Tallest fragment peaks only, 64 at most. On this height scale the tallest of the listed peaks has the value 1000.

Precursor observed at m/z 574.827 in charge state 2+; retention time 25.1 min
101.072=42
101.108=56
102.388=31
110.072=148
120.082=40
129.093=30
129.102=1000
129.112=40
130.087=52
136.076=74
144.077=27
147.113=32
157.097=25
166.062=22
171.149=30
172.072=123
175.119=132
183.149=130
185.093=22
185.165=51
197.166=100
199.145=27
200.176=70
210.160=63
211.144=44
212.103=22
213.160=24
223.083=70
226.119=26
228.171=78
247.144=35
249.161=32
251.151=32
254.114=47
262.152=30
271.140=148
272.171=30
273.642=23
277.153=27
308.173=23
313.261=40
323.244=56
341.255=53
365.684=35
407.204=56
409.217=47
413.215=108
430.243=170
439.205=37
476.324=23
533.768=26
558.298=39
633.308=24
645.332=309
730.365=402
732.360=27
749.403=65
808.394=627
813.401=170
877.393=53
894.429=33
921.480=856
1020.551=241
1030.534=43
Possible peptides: {"KVIYSQPSAR": "confident, 99%"}
Monoisotopic mass: 1147.6350 Da; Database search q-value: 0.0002; Taxon: Homo sapiens; Neutral mass: 1147.639 Da
What each peak is:
175.119,y1
430.243,y4
558.298,y5
645.332,y6
808.394,y7
921.480,y8
1020.551,y9
228.171,b2
341.255,b3
413.215,y4-NH3
271.140,y5-NH3++
210.160,b2-H2O
211.144,b2-NH3
323.244,b3-H2O
101.108,a1
200.176,a2
313.261,a3
157.097,int PS-CO
185.093,int PS
185.165,int VI-CO
213.160,int VI
226.119,int QP
249.161,int IY-CO
277.153,int IY
101.072,Q immonium
129.112,R immonium
136.076,Y immonium
Probable co-eluting peptide: NGVM[Oxidation]PSHFSR (2+, m/z 574.27): b2 172.072, y2 262.152, y3 409.217, y5 633.308, y6 730.365, y7 877.393

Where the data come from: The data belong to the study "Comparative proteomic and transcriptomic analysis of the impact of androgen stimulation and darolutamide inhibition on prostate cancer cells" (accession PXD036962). Source species: Homo sapiens. Experimental condition: strain: VCaP; material: prostate cancer cell line. enzyme=trypsin. How were the spectra acquired? On Q Exactive Plus, using HCD.